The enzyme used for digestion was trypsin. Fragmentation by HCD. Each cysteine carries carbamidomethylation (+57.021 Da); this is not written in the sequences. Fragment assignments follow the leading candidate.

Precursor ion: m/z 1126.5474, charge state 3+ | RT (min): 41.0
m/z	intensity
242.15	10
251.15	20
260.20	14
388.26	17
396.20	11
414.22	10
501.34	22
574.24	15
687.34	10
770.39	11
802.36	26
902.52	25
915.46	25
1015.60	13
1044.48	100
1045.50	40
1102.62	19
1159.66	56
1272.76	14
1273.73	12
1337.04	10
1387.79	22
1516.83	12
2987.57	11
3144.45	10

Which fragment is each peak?
242.15 -> IQ internal, 251.15 -> b2, 260.20 -> y2, 388.26 -> y3, 396.20 -> b3-H2O, 414.22 -> b3, 501.34 -> y4, 574.24 -> b4, 687.34 -> b5, 802.36 -> b6, 902.52 -> y7, 915.46 -> b7, 1015.60 -> y8, 1044.48 -> b8, 1102.62 -> y9, 1159.66 -> y10, 1272.76 -> y11, 1387.79 -> y12, 1516.83 -> y13

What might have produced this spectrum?
HIYCIDIEPYNTNNNEDIGSIQCLLQIK
Est. probability: 0.99

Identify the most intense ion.
The ion b8 accounts for m/z 1044.48: the first 8 residues (HIYCIDIE), charge 1+.

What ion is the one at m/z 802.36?
That peak, m/z 802.36, is b6: the first 6 residues (HIYCID), charge 1+.

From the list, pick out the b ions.
b2, b3, b4, b5, b6, b7 and b8.